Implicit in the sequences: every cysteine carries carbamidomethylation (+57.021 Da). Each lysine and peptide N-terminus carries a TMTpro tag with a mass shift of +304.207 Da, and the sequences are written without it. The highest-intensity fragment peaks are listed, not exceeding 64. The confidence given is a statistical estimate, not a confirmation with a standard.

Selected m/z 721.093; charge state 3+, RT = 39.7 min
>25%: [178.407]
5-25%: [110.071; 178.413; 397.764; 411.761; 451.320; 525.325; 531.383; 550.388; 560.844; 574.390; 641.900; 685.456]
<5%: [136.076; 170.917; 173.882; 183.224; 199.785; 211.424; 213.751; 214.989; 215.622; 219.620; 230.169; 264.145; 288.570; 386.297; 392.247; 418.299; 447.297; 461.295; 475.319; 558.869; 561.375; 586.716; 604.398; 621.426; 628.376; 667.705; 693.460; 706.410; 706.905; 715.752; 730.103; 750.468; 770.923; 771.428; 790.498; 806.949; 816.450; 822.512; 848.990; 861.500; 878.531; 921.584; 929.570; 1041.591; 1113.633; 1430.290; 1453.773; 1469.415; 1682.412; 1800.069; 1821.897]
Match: LLPGHVQAYQEAVK, probability 0.99
Chemical formula: C87[13C]14H163N21[15N]4O26
Backbone bonds with an ion: 12 of 13
Protein: Adenosine deaminase (ADA, P00813)
Position in protein: 193-206
Taxon: Homo sapiens
Precursor neutral mass: 2160.257 Da
Explained peaks:
Imm-H	110.071
Imm-Y	136.076
b5++	411.761
b1	418.299
y1	451.320
b6++	461.295
b7++	525.325
b2	531.383
y2	550.388
b8++	560.844
y3-NH3	604.398
y3	621.426
b4	685.456
b10++	706.410
y4	750.468
b11++	770.923
y12-H2O++	806.949
b5	822.512
y5-NH3	861.500
y5	878.531
b6	921.584
y6	1041.591

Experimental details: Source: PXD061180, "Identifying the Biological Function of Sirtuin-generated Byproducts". This one is from Homo sapiens. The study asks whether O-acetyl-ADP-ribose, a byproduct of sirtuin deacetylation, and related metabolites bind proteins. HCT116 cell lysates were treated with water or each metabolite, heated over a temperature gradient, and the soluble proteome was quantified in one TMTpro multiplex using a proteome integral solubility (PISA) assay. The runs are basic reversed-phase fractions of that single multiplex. Recorded for this sample: strain: HCT116; material: cell lysate; extract: soluble fraction after 48-58 °C heat gradient; multiplexed treatments: water control, O-acetyl-ADP-ribose, ADP-ribose, nicotinamide, NAD, AMP (1 mM each). Peptides were produced with trypsin as the protease. Acquisition details: instrument Orbitrap Fusion Lumos, fragmentation HCD.